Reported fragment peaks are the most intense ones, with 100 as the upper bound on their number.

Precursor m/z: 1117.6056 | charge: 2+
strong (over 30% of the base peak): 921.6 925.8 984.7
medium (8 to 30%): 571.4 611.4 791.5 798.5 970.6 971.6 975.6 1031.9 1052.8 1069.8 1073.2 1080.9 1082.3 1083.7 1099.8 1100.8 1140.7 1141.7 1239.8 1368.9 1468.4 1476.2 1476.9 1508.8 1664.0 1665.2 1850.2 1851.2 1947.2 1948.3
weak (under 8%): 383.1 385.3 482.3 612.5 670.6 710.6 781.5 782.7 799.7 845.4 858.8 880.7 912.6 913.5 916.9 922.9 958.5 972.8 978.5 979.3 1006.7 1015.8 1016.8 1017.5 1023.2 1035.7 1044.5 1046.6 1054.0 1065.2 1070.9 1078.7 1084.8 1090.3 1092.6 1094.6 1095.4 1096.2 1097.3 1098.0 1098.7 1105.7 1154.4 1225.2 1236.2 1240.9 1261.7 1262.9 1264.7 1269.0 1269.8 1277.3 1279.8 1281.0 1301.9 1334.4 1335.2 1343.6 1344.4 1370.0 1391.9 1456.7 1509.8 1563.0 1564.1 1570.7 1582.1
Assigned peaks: 571.4: y5, 670.6: y6, 798.5: y7, 913.5: y8, 970.6: y9, 1069.8: y10, 1140.7: y11, 1239.8: y12, 1368.9: y13, 1850.2: y18, 925.8: y18 2+, 1031.9: y20 2+, 482.3: b4, 1094.6: b10, 1264.7: b12, 1664.0: b16, 1947.2: b19, 781.5: y7-NH3, 1052.8: y10-NH3, 611.4: y12-H2O 2+, 1563.0: y15-H2O, 782.7: y7-NH3 M+1, 971.6: y9 M+1, 1070.9: y10 M+1, 1141.7: y11 M+1, 1240.9: y12 M+1, 1370.0: y13 M+1, 1564.1: y15-H2O M+1, 1851.2: y18 M+1, 1948.3: b19 M+1
Peptide matches:
1. [+57.0215]-DIVPGDIVEVAVGDKVPADIR (prob. 50%)
2. [+57.0215]-DIVPGDIVEVAVGDKVPADLR (prob. 25%)
3. D[+57.0215]IVPGDIVEVAVGDKVPADIR (prob. 10%)

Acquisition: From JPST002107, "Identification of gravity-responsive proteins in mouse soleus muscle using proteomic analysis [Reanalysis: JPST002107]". Sample: Mus musculus. Recorded for this sample: strain: C57BL/6J; material: soleus muscle; treatment: hindlimb unloading. The peptides come from proteins digested with trypsin. The data come from LTQ Orbitrap Elite. The fragment scans are low resolution (about ±0.5 m/z).